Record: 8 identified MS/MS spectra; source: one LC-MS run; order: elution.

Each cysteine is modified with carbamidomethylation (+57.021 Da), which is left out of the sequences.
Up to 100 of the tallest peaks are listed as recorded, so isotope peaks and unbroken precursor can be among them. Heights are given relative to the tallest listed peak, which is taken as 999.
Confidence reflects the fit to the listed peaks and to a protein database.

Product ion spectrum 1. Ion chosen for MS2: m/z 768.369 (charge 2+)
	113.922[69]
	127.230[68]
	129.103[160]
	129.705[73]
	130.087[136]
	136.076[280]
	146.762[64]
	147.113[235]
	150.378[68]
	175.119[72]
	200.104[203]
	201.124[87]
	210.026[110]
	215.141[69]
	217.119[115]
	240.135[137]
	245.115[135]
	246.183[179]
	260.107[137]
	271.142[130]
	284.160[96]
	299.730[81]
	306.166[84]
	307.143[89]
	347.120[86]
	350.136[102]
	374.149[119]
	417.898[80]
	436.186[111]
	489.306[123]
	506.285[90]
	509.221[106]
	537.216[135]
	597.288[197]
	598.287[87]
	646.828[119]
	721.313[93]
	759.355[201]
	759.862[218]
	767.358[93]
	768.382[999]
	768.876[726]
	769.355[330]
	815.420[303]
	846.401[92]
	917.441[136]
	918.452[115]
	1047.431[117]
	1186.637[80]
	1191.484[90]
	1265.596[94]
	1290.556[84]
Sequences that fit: {"AGDGYEKPNDGSVVK": "90%"}
Modifications: none | Formula: C65H102N18O25 | Calculated mass: 1534.7264 Da | Matched intensity: 30% | From protein: peptidylprolyl isomerase (AXG93_2490s1560, A0A176W7I9) | Location: 287-301 | Taxon: Marchantia polymorpha
Marked peaks:
815.420 y8
136.076 imm(Y)
147.113 y1
759.862 precursor-NH3++
759.355 precursor-H2O++
246.183 y2
129.103 y1-H2O
130.087 y1-NH3
489.306 y5
646.828 y12++
1047.431 b10
350.136 GYE internal
721.313 b7
1191.484 b12
1290.556 b13

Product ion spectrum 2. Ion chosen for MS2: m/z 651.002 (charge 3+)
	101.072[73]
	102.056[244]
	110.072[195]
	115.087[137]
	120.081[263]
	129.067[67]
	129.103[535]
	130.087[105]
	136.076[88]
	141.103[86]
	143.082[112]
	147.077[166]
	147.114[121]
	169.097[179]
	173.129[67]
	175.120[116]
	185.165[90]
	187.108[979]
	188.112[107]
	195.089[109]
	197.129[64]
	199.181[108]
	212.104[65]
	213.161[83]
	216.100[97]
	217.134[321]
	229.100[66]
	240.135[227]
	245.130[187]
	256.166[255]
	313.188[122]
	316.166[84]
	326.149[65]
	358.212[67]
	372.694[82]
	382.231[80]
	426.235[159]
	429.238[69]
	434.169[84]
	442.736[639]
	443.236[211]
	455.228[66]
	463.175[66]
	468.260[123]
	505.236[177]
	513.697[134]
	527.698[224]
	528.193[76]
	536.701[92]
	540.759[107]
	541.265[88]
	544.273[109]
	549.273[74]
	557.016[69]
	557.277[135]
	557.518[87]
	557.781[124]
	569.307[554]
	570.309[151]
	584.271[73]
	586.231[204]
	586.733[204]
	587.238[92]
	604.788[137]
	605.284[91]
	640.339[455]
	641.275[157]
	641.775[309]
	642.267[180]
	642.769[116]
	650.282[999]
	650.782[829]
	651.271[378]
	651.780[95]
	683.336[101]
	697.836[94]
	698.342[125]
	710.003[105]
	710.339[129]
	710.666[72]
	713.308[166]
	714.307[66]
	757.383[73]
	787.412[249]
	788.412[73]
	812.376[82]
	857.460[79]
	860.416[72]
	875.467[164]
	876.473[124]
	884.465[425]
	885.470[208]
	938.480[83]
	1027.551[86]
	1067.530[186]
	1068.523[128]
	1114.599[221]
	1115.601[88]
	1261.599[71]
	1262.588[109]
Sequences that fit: {"AAIVKPNDEEPFAPNNPK": "99%"}
Modifications: none | Formula: C87H135N23O28 | Calculated mass: 1949.9847 Da | Matched intensity: 31% | From protein: 1-phosphatidylinositol 4-kinase (AXG93_3911s1470, A0A176W4S3) | Location: 189-206 | Taxon: Marchantia polymorpha
Marked peaks:
442.736 y8++
569.307 y5
129.103 y1-H2O
640.339 y6
884.465 y8
120.081 imm(F)
256.166 b3
787.412 y7
102.056 imm(E)
443.236 y8++ isotope
885.470 y8 isotope
1067.530 b10
570.309 y5 isotope
115.087 a2
147.114 y1
143.082 b2
130.087 y1-NH3
683.336 b13-NH3++
316.166 PFA internal
788.412 y7 isotope
358.212 y3
455.228 y4-NH3
326.149 PNN internal

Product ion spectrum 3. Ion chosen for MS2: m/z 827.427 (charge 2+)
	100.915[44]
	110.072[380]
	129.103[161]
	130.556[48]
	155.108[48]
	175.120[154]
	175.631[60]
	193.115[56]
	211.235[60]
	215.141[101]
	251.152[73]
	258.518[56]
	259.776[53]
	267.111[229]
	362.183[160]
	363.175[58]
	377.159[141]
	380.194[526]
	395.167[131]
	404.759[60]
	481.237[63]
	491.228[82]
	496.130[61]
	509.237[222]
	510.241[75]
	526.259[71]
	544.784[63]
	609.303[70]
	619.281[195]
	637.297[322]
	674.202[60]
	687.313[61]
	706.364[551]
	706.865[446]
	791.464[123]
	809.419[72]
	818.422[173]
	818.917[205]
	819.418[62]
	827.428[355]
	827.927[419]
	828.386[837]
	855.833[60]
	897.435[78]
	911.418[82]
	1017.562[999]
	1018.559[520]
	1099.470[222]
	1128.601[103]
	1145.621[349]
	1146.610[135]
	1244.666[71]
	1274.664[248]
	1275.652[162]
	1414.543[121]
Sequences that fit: {"EIHEQPESLTTTLR": "90%"}
Modifications: none | Formula: C70H116N20O26 | Calculated mass: 1652.8370 Da | Matched intensity: 72% | From protein: glutamine--fructose-6-phosphate transaminase (isomerizing) (AXG93_1587s1310, A0A176WP27) | Location: 335-348 | Taxon: Marchantia polymorpha
Marked peaks:
1017.562 y9
706.364 y12++
380.194 b3
1018.559 y9 isotope
706.865 y12++ isotope
827.927 precursor++ isotope
110.072 imm(H)
827.428 precursor++
1145.621 y10
637.297 b5
1274.664 y11
267.111 HE internal
509.237 b4
818.917 precursor-NH3++
619.281 b5-H2O
818.422 precursor-H2O++
362.183 b3-H2O
175.120 y1
377.159 HEQ-H2O internal
395.167 HEQ internal
791.464 y7
1128.601 y10-NH3
215.141 a2
491.228 b4-H2O
510.241 b4 isotope
251.152 IH internal
609.303 a5
819.418 precursor-NH3++ isotope

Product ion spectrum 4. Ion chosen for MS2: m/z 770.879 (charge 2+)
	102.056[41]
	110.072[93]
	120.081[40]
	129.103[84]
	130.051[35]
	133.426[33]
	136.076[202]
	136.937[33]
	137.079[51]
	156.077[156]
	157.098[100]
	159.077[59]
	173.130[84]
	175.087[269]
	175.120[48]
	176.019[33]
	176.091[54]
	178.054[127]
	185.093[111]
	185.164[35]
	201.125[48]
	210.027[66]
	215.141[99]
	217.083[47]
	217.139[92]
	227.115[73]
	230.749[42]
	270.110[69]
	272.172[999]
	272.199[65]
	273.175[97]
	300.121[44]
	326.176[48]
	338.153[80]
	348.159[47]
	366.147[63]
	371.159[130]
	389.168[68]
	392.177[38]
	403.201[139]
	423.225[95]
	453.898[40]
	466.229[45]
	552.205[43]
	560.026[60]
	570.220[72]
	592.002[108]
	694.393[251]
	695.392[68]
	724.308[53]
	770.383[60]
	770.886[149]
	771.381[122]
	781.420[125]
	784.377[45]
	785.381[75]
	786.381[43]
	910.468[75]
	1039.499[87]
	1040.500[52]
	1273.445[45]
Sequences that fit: {"ASETIEESPPLDPR": "99%"}
Modifications: none | Formula: C65H105N17O26 | Calculated mass: 1539.7417 Da | Matched intensity: 39% | From protein: 26S proteasome non-ATPase regulatory subunit 1 homolog (AXG93_2458s1040, A0A176VH78) | Location: 168-181 | Taxon: Marchantia polymorpha
Marked peaks:
272.172 y2
694.393 y6
371.159 b4-H2O
781.420 y7
273.175 y2 isotope
423.225 PPLD internal
1039.499 y9
910.468 y8
270.110 b3-H2O
695.392 y6 isotope
389.168 b4
159.077 b2
1040.500 y9 isotope
175.120 y1
102.056 imm(E)

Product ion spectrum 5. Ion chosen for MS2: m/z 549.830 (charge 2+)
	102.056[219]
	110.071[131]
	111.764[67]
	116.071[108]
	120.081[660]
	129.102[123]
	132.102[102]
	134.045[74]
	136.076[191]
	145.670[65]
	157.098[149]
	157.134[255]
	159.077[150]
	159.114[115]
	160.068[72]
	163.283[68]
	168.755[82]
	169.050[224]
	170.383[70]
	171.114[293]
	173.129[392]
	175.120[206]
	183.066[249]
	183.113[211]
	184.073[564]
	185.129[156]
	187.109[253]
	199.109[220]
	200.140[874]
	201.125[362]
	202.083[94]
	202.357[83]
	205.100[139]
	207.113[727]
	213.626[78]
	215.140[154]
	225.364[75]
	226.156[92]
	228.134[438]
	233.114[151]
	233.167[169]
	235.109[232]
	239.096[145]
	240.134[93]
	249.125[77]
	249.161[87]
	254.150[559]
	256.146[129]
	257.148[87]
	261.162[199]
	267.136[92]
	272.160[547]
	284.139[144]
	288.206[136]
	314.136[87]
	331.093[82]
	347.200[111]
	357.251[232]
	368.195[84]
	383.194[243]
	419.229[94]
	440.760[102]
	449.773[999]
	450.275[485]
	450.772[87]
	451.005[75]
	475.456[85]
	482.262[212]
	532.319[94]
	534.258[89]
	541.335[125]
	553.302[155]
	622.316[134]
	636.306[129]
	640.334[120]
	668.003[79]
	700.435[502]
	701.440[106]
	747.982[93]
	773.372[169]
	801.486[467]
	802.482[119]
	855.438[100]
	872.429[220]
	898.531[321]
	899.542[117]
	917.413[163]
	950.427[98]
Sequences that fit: {"ISPTGELLLR": "98%"}
Modifications: none | Formula: C49H87N13O15 | Calculated mass: 1097.6445 Da | Matched intensity: 27% | From protein: SMP-30/Gluconolactonase/LRE-like region domain-containing protein (MARPO_0040s0001, A0A2R6WNE1) | Location: 304-313 | Taxon: Marchantia polymorpha
Marked peaks:
449.773 y8++
700.435 y6
450.275 y8++ isotope
801.486 y7
173.129 a2
201.125 b2
898.531 y8
102.056 imm(E)
183.113 b2-H2O
175.120 y1
288.206 y2
802.482 y7 isotope
899.542 y8 isotope
701.440 y6 isotope
440.760 y8-H2O++

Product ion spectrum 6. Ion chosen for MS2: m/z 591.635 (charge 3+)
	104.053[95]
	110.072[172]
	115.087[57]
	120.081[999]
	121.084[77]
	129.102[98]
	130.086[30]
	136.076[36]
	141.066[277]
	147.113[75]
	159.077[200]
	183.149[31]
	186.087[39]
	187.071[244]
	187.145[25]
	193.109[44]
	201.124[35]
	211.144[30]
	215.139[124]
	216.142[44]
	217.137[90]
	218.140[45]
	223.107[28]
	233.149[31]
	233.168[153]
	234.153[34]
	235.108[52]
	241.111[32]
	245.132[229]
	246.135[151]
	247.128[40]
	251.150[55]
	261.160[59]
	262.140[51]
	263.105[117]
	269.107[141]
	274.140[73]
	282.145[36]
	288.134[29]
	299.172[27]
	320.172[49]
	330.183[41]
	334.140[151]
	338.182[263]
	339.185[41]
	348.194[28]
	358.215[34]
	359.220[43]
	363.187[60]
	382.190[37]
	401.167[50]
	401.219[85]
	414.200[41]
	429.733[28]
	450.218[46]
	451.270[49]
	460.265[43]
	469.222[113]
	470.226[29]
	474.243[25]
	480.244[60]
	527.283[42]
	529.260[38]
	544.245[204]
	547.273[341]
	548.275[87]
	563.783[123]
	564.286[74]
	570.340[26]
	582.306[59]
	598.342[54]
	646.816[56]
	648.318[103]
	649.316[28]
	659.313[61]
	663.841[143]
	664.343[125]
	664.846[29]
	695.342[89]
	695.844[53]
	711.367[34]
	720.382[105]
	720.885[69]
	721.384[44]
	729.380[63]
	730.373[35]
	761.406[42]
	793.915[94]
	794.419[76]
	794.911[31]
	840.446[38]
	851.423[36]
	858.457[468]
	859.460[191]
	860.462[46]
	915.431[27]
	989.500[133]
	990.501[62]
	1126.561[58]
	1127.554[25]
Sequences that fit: {"ADFISLHMPLTPSTDK": "99%"}
Modifications: none | Formula: C79H125N19O25S | Calculated mass: 1771.8815 Da | Matched intensity: 72% | From protein: D-3-phosphoglycerate dehydrogenase (AXG93_1333s1150, A0A176WQX5) | Location: 283-298 | Taxon: Marchantia polymorpha
Marked peaks:
120.081 imm(F)
858.457 y8
547.273 y5
338.182 SLH internal
187.071 b2
159.077 a2
859.460 y8 isotope
110.072 imm(H)
334.140 b3
663.841 y12++
269.107 HM internal
989.500 y9
664.343 y12++ isotope
215.139 LT internal
563.783 y10++
263.105 DF internal
469.222 SLHM internal
720.382 y13++
648.318 y6
129.102 y1-H2O
104.053 imm(M)
793.915 y14++
548.275 y5 isotope
121.084 imm(F) isotope
794.419 y14++ isotope
147.113 y1
564.286 y10++ isotope
274.140 y5++
720.885 y13++ isotope
990.501 y9 isotope
363.187 y3
261.160 FI internal
1126.561 y10
251.150 LH internal
235.108 DF-CO internal
262.140 y2
401.167 PSTD internal
320.172 SLH-H2O internal
451.270 ISLH internal
450.218 y4
860.462 y8 2nd isotope
721.384 y13++ 2nd isotope
216.142 LT internal isotope
761.406 y7
339.185 SLH internal isotope
330.183 FIS-H2O internal
529.260 y5-H2O
840.446 y8-H2O
382.190 LHM internal
851.423 y15++
201.124 IS internal
241.111 HM-CO internal
183.149 PL-CO internal
130.086 y1-NH3
211.144 PL internal
664.846 y12++ 2nd isotope
470.226 SLHM internal isotope
348.194 FIS internal
649.316 y6 isotope
429.733 y8++
915.431 b8
1127.554 y10 isotope
187.145 LT-CO internal

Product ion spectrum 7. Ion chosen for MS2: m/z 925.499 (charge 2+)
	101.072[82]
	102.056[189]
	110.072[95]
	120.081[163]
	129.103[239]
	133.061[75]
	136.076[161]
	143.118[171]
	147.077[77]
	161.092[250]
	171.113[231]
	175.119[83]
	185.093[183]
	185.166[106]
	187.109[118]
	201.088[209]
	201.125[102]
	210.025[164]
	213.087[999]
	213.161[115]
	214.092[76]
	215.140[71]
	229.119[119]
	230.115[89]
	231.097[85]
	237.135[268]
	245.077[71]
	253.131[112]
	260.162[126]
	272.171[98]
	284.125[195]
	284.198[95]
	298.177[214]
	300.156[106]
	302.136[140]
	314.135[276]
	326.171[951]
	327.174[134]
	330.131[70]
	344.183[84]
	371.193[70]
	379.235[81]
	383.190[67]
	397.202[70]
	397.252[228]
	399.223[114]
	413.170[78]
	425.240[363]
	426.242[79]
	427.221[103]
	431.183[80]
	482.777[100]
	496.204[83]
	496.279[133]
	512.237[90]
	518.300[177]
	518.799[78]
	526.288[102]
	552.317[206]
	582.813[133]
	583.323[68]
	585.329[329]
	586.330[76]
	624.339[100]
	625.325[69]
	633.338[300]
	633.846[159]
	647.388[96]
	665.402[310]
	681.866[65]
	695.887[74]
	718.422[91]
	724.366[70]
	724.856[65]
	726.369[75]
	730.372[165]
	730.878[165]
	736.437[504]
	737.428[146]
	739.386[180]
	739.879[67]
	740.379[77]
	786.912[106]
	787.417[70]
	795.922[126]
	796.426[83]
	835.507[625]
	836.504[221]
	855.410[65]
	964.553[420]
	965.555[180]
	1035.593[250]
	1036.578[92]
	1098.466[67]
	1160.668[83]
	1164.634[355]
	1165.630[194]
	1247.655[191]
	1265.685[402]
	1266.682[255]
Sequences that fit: {"VHTTLLAVEAETPDLVAA": "99%"}
Modifications: none | Formula: C82H136N20O28 | Calculated mass: 1848.9833 Da | Matched intensity: 63% | From protein: PCI domain-containing protein (AXG93_3472s1100, A0A176WPN3) | Location: 384-401 | Taxon: Marchantia polymorpha
Marked peaks:
326.171 PDL internal
835.507 b8
736.437 b7
964.553 b9
1265.685 b12
425.240 PDLV internal
1164.634 b11
585.329 y6
665.402 b6
633.338 b12++
314.135 TPD internal
237.135 b2
1266.682 b12 isotope
161.092 y2
1035.593 b10
836.504 b8 isotope
552.317 b5
284.125 AET-H2O internal
1165.630 b11 isotope
1247.655 b12-H2O
102.056 imm(E)
739.386 b14++
965.555 b9 isotope
518.300 b10++
730.372 b14-H2O++
730.878 b14-H2O++ isotope
633.846 b12++ isotope
302.136 AET internal
327.174 PDL internal isotope
582.813 b11++
496.279 PDLVA internal
795.922 b15++
260.162 y3
399.223 DLVA internal
300.156 AVE internal
786.912 b15-H2O++
427.221 TPDL internal
624.339 b12-H2O++
482.777 b9++
647.388 b6-H2O
110.072 imm(H)
284.198 LAV internal
718.422 b7-H2O
796.426 b15++ isotope
431.183 EAET internal
426.242 PDLV internal isotope
518.799 b10++ isotope
586.330 y6 isotope
371.193 AVEA internal
330.131 EAE internal
787.417 b15-H2O++ isotope
681.866 b13++

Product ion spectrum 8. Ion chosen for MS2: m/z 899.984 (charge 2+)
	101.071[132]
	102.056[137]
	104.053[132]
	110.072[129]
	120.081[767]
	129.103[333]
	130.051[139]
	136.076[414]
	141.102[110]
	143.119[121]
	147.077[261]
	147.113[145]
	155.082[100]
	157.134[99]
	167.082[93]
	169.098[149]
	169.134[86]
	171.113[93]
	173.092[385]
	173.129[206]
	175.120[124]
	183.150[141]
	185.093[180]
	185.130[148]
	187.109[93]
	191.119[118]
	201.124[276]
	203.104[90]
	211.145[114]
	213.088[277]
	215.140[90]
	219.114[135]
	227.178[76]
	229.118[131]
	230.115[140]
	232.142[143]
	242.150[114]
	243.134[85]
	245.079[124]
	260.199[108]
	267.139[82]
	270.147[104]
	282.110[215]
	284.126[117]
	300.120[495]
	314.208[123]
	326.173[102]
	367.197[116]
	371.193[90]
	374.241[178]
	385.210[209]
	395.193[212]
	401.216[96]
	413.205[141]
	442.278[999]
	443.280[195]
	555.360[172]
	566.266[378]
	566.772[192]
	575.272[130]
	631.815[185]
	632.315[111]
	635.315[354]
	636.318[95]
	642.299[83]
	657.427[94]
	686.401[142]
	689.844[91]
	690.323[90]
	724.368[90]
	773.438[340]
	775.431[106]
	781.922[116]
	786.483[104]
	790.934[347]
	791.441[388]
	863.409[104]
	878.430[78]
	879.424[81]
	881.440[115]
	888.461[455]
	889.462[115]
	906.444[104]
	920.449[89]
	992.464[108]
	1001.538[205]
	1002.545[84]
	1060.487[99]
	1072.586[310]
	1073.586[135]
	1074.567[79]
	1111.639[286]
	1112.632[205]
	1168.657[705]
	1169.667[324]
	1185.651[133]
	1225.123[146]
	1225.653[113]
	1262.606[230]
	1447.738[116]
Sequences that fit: {"FAPDSIGPEVEGLIGGLK": "90%"}
Modifications: none | Formula: C82H131N19O26 | Calculated mass: 1797.9513 Da | Matched intensity: 24% | From protein: Phosphoglycerate kinase (AXG93_1543s1030, A0A176VXE6) | Location: 191-208 | Taxon: Marchantia polymorpha
Marked peaks:
120.081 imm(F)
1168.657 y12
791.441 y16++ isotope
790.934 y16++
129.103 y1-H2O
1169.667 y12 isotope
1111.639 y11
374.241 y4
147.113 y1
102.056 imm(E)
219.114 b2
191.119 a2
781.922 y16-H2O++
260.199 y2
786.483 y8
657.427 y7

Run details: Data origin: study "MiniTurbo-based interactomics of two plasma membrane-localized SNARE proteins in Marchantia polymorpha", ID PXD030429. The sample was prepared from Marchantia polymorpha. Protein cleavage by trypsin. Spectra were acquired by HCD fragmentation; the instrument was Q Exactive.